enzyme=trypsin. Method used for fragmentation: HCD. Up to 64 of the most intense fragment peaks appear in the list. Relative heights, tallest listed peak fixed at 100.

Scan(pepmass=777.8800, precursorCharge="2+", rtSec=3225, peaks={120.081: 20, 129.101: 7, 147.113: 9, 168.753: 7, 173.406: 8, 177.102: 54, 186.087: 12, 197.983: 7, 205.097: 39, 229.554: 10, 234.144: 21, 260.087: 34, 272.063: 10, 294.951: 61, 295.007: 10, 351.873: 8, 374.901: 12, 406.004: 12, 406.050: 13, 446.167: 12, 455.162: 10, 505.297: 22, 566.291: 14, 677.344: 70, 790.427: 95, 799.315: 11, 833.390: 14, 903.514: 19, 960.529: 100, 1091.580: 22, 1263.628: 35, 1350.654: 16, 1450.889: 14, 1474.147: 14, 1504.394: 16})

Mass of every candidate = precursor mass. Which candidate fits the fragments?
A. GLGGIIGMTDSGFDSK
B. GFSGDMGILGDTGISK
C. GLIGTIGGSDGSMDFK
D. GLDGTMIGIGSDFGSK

B: GFSGDMGILGDTGISK. Per candidate, the matched b and y ions number 2 for A, 11 for B, 2 for C and 2 for D.

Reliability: 0.99
Matched peaks: 147.11 y1, 234.14 y2, 505.30 y5, 677.34 y7, 790.43 y8, 903.51 y9, 960.53 y10, 1091.58 y11, 1263.63 y13, 1350.65 y14, 205.10 b2, 129.10 y1-H2O, 446.17 b5-H2O, 177.10 a2, 260.09 SGD internal, 120.08 F immonium